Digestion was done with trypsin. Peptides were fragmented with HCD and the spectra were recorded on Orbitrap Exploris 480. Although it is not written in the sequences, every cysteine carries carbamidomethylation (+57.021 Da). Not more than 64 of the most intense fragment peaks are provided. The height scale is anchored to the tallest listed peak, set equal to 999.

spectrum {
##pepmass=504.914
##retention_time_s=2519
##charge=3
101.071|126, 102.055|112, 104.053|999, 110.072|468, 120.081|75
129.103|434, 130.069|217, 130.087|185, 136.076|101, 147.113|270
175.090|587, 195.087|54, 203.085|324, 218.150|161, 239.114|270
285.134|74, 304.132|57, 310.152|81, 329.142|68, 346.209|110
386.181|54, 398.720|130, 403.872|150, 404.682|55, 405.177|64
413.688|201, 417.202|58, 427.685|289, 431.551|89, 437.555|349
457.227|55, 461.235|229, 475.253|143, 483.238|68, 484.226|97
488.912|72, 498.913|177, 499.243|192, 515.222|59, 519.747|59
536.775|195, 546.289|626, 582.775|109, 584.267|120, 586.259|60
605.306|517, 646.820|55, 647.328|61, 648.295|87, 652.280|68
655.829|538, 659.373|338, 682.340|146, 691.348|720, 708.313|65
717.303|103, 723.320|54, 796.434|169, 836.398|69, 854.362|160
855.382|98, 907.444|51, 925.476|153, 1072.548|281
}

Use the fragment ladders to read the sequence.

Given a precursor m/z of 504.914 and a charge of 3+, the neutral mass equals 1511.720 Da.

Reading from the C-terminal end, the y series starts at water plus a proton (19.018):
y1 147.113: +128.095 = K
y2 218.150: +71.037 = A
y3 346.209: +128.059 = Q
y4 475.253: +129.044 = E
y5 546.289: +71.036 = A
y6 659.373: +113.084 = L/I
y7 796.434: +137.061 = H
y8 925.476: +129.042 = E
y9 1072.548: +147.072 = F
Final y -> MH+: 440.18 = an unread stretch

b series (read from the N-terminus; start 1.007, a proton):
b2 203.085: +202.078 = a gap (could be A + M, or D + S, or T + T, in either order)
b3 304.132: +101.047 = T
b ion 717.303: +413.171 = an unread stretch
b ion 854.362: +137.059 = H

Across the two ladders, b 304.132 to the complement of y 1072.548: 137.05 = H

So far the sequence reads {202.078}THFEHLAEQAK, with masses in place of the unread parts. Each L may be isoleucine.

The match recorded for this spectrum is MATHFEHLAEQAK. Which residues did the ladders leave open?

MA weighs 202.078, for the gap of 202.078.
Peptide mass: 1511.719 Da (calculated).

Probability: 0.99
Fragment annotation: Imm-Q at 101.071, Imm-E at 102.055, Imm-M at 104.053, Imm-H at 110.072, Imm-F at 120.081, y1-H2O at 129.103, y1-NH3 at 130.087, y1 at 147.113, a2 at 175.090, b2 at 203.085, y2 at 218.150, internal-TH at 239.114, internal-HF at 285.134, b3 at 304.132, internal-ATH at 310.152, y3 at 346.209, internal-THF at 386.181, y7^2 at 398.720, y10^3 at 403.872, b7^2 at 427.685, y11^3 at 437.555, y12^3 at 461.235, y4 at 475.253, b8^2 at 484.226, precursor-H2O^3 at 498.913, precursor-NH3^3 at 499.243, internal-THFE at 515.222, b9^2 at 519.747, y9^2 at 536.775, y5 at 546.289, b10^2 at 584.267, y10^2 at 605.306, y11-H2O^2 at 646.820, y11-H2O^2 isotope at 647.328, b11^2 at 648.295, y11^2 at 655.829, y6 at 659.373, y12-H2O^2 at 682.340, y12^2 at 691.348, b6 at 717.303, y7 at 796.434, b7 at 854.362, y8 at 925.476, y9 at 1072.548